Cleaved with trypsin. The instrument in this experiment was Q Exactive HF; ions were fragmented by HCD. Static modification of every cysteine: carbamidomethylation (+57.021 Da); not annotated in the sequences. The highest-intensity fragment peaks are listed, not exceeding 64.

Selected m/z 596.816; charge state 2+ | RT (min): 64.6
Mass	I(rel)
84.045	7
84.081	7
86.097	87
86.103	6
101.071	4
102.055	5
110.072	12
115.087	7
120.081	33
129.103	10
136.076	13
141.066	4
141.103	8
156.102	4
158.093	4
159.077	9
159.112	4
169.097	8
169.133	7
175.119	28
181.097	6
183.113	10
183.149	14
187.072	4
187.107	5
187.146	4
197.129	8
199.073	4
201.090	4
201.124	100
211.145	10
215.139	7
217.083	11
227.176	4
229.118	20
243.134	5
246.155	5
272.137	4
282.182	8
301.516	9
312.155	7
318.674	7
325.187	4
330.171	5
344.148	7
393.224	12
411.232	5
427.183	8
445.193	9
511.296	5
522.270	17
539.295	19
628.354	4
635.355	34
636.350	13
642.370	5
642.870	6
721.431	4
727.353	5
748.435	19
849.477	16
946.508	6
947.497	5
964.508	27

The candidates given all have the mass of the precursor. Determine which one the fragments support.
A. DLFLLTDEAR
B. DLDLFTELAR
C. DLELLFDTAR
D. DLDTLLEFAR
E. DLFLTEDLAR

Best fit: D
Matching b and y ions: 5 for A, 7 for B, 5 for C, 12 for D and 5 for E.

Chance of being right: 99%
Fragment annotation: 201.12 a_2+ | 86.10 immonium L/I | 635.36 y_5+ | 120.08 immonium F | 175.12 y_1+ | 964.51 y_8+ | 229.12 b_2+ | 748.44 y_6+ | 539.30 y_9++ | 522.27 y_4+ | 849.48 y_7+ | 393.22 y_3+ | 217.08 int DT | 445.19 b_4+ | 197.13 int TL-H2O | 427.18 b_4-H2O+ | 84.05 immonium E-H2O | 215.14 int TL | 344.15 b_3+ | 946.51 y_8-H2O+ | 243.13 int LE | 246.16 y_2+ | 102.06 immonium E | 947.50 y_8-NH3+ | 199.07 int DT-H2O | 187.15 int TL-CO | 227.18 int LL | 158.09 y_1-NH3+